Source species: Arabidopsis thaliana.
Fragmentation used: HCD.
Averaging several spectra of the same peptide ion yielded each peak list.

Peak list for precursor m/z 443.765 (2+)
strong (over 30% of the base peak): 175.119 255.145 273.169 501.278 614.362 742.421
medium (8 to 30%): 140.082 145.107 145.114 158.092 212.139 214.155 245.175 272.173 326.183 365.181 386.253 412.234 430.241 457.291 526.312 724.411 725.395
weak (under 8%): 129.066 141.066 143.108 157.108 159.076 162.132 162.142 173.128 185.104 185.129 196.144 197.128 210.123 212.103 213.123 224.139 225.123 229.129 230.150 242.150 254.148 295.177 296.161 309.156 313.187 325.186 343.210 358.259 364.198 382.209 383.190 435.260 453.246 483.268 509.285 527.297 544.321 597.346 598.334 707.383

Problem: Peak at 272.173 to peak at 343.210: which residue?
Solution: The gap is 71.037, which matches alanine (A), residue mass 71.037.

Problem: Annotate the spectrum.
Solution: internal AS-H2O 141.07; cleaved tag 145.11; y1-H2O 157.11; y1-NH3 158.09; internal AS 159.08; y1 175.12; internal IA 185.13; a1 245.18; y2-NH3 255.15; y2 272.17; b1 273.17; y3-NH3 326.18; y3 343.21; a2 358.26; b2 386.25; y4-H2O 412.23; y4 430.24; b3 457.29; y5-H2O 483.27; y5 501.28; b4-H2O 526.31; b4-NH3 527.30; b4 544.32; b5-H2O 597.35; b5-NH3 598.33; y6 614.36

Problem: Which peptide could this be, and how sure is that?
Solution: (+144.10)-QIASAPR - 99%

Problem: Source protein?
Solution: Photosystem I iron-sulfur center (psaC, P62090), residues 38 to 44.

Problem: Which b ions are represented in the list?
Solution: b1, b2, b3 and b4.